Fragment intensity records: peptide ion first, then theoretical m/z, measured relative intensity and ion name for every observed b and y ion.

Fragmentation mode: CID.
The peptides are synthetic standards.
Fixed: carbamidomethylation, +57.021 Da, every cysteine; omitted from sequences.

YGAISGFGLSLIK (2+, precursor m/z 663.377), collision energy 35
(221.092, 15) [b2]
(260.197, 2) [y2]
(292.129, 27) [b3]
(373.281, 2) [y3]
(405.213, 10) [b4]
(417.758, 2) [y8++]
(460.313, 14) [y4]
(461.274, 3) [y9++]
(492.245, 7) [b5]
(517.816, 2) [y10++]
(549.267, 3) [b6]
(553.334, 3) [y11++]
(573.397, 3) [y5]
(630.419, 18) [y6]
(696.335, 5) [b7]
(753.357, 2) [b8]
(777.487, 12) [y7]
(834.508, 45) [y8]
(866.441, 6) [b9]
(921.540, 100) [y9]
(953.473, 2) [b10]
(1034.625, 18) [y10]
(1066.557, 2) [b11]
(1105.662, 5) [y11]
(1162.683, 4) [y12]
(1179.641, 6) [b12]

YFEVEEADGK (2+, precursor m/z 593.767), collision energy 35
(204.134, 3) [y2]
(311.139, 35) [b2]
(319.161, 4) [y3]
(390.198, 6) [y4]
(440.182, 22) [b3]
(512.235, 3) [y9++]
(519.241, 12) [y5]
(539.250, 14) [b4]
(648.284, 32) [y6]
(668.293, 6) [b5]
(747.352, 41) [y7]
(797.335, 4) [b6]
(868.372, 4) [b7]
(876.395, 100) [y8]
(983.399, 7) [b8]
(1023.463, 6) [y9]
(1040.421, 1) [b9]

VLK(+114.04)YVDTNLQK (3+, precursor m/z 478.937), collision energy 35
(147.113, 5) [y1]
(213.160, 27) [b2]
(275.171, 3) [y2]
(302.177, 11) [y5++]
(309.684, 5) [b4++]
(359.218, 29) [b5++]
(359.690, 25) [y6++]
(388.255, 11) [y3]
(409.224, 9) [y7++]
(416.732, 19) [b6++]
(455.298, 12) [b3]
(467.256, 50) [b7++]
(490.756, 5) [y8++]
(502.298, 13) [y4]
(524.277, 4) [b8++]
(580.819, 8) [b9++]
(603.346, 59) [y5]
(611.825, 100) [y9++]
(618.361, 17) [b4]
(644.848, 22) [b10++]
(668.367, 28) [y10++]
(717.429, 12) [b5]
(718.373, 65) [y6]
(817.441, 5) [y7]
(832.456, 3) [b6]

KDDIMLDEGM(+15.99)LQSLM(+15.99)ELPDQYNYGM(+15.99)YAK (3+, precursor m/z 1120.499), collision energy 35
(381.213, 3) [y3]
(472.240, 4) [b4]
(528.249, 2) [y4]
(577.253, 2) [y9++]
(585.270, 6) [y5]
(603.281, 3) [b5]
(639.291, 1) [b11++]
(683.293, 16) [y11++]
(703.321, 1) [b12++]
(716.365, 10) [b6]
(739.835, 3) [y12++]
(746.837, 3) [b13++]
(748.333, 5) [y6]
(803.379, 4) [b14++]
(831.392, 7) [b7]
(862.376, 9) [y7]
(876.896, 3) [b15++]
(877.874, 8) [y14++]
(934.416, 5) [y15++]
(941.418, 13) [b16++]
(960.434, 7) [b8]
(977.932, 5) [y16++]
(997.960, 31) [b17++]
(1017.456, 3) [b9]
(1025.440, 13) [y8]
(1041.961, 6) [y17++]
(1046.486, 9) [b18++]
(1098.503, 18) [y18++]
(1104.000, 14) [b19++]
(1153.498, 5) [y9]
(1164.491, 8) [b10]
(1168.029, 4) [b20++]
(1200.531, 5) [y20++]
(1249.560, 6) [b21++]
(1265.053, 4) [y21++]
(1268.525, 6) [y10]
(1277.575, 6) [b11]
(1306.582, 6) [b22++]
(1322.566, 7) [y22++]
(1365.578, 100) [y11]
(1379.108, 2) [y23++]
(1388.114, 3) [b23++]
(1405.634, 6) [b12]
(1416.624, 2) [b24++]
(1444.629, 5) [y24++]
(1478.662, 10) [y12]
(1492.666, 3) [b13]
(1558.684, 2) [y26++]
(1571.674, 5) [b26++]
(1605.750, 5) [b14]
(1607.192, 5) [b27++]
(1607.705, 7) [y13]
(1752.785, 1) [b15]
(1754.740, 4) [y14]
(1881.828, 2) [b16]
(1994.912, 6) [b17]

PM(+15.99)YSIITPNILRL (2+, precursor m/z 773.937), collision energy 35
(245.095, 12) [b2]
(288.203, 3) [y2]
(363.237, 2) [y6++]
(401.287, 6) [y3]
(408.159, 20) [b3]
(413.761, 2) [y7++]
(495.191, 8) [b4]
(514.371, 3) [y4]
(526.845, 2) [y9++]
(570.361, 2) [y10++]
(608.275, 17) [b5]
(628.414, 3) [y5]
(651.893, 1) [y11++]
(708.389, 20) [b12++]
(721.359, 25) [b6]
(725.467, 81) [y6]
(822.407, 14) [b7]
(826.515, 91) [y7]
(919.459, 1) [b8]
(939.599, 100) [y8]
(1052.683, 24) [y9]
(1139.715, 28) [y10]
(1146.586, 4) [b10]
(1259.670, 2) [b11]
(1302.778, 37) [y11]

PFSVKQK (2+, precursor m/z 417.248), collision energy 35
(147.113, 5) [y1]
(245.128, 27) [b2]
(251.671, 9) [y4++]
(275.171, 5) [y2]
(295.187, 2) [y5++]
(332.160, 8) [b3]
(344.195, 2) [b6++]
(368.721, 11) [y6++]
(403.266, 13) [y3]
(431.229, 4) [b4]
(502.335, 7) [y4]
(559.324, 8) [b5]
(589.367, 100) [y5]
(687.382, 9) [b6]
(736.435, 24) [y6]

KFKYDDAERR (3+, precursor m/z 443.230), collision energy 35
(166.114, 11) [y2++]
(175.119, 3) [y1]
(230.635, 3) [y3++]
(266.154, 42) [y4++]
(276.171, 2) [b2]
(323.667, 31) [y5++]
(331.220, 3) [y2]
(381.180, 1) [y6++]
(399.195, 1) [b6++]
(404.266, 2) [b3]
(434.714, 1) [b7++]
(462.712, 9) [y7++]
(526.760, 34) [y8++]
(531.300, 2) [y4]
(577.285, 3) [b9++]
(600.294, 100) [y9++]
(646.327, 2) [y5]
(682.356, 6) [b5]
(797.383, 7) [b6]
(997.463, 2) [b8]

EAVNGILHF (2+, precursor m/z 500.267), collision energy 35
(166.086, 64) [y1]
(201.087, 10) [b2]
(300.155, 5) [b3]
(303.145, 42) [y2]
(350.692, 13) [y6++]
(400.227, 25) [y7++]
(414.198, 4) [b4]
(416.229, 100) [y3]
(417.727, 75) [b8++]
(435.745, 2) [y8++]
(471.220, 2) [b5]
(529.313, 18) [y4]
(584.304, 4) [b6]
(586.335, 63) [y5]
(697.388, 1) [b7]
(700.378, 58) [y6]
(799.446, 16) [y7]
(834.447, 72) [b8]